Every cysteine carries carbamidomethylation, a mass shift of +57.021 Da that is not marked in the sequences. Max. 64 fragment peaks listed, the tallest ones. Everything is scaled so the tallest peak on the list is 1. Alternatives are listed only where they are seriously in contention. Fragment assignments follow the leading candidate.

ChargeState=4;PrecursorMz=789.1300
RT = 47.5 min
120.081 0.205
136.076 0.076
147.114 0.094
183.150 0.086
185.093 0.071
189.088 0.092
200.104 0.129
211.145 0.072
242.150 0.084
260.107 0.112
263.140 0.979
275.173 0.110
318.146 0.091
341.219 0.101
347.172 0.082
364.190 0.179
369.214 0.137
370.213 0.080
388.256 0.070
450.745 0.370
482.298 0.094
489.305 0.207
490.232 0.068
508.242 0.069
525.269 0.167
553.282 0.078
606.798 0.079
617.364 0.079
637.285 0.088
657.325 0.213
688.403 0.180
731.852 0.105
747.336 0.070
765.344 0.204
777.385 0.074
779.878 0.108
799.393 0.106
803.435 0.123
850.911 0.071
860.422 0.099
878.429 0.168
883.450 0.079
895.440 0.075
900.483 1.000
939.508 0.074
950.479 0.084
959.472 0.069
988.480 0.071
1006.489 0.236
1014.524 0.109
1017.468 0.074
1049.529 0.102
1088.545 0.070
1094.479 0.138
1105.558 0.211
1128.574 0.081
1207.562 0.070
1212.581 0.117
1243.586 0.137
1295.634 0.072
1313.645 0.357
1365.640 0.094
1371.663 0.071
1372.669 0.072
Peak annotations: 147.114 y1 +K, 275.173 y2 +Q, 388.256 y3 +L, 489.305 y4 +T, 617.364 y5 +Q, 688.403 y6 +A, 803.435 y7 +D, 900.483 y8 +P, 450.745 y8²⁺, 1014.524 y9 +N, 1128.574 y10 +N, 1243.586 y11 +D, 1371.663 y12 +Q, 189.088 b2 +TS, 508.242 b5 +FTA, 637.285 b6 +E, 765.344 b7 +Q, 878.429 b8 +L, 1006.489 b9 +Q, 1105.558 b10 +V, 1365.640 b12 +MQ[Deamidated], 883.450 y8-NH3, 318.146 b3-H2O, 490.232 b5-H2O, 747.336 b7-H2O, 860.422 b8-H2O, 988.480 b9-H2O, 200.104 int. AQ, 242.150 int. QL, 341.219 int. LQV, 347.172 int. AQF, 370.213 int. QLQ, 120.081 imm(F), 1372.669 y12 M+1
Putative peptide: TSFTAEQLQVMQ[Deamidated]AQFAQDNNPDAQTLQK
Conf.: 40%
Also possible: TSFTAEQLQVMQAQFAQDNNPDAQTLQK picked at isotope +1 (prob. 40%); TSFTAEQLQVMQAQ[Deamidated]FAQDNNPDAQTLQK (prob. 15%)
Source protein: LIM/homeobox protein Lhx6 (LHX6, Q9UPM6)
Residues: 224-251
Species: Homo sapiens
Observed mass: 3152.491 Da

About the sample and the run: The sample was obtained from Homo sapiens. Proteolysis: trypsin. Fragmentation | HCD.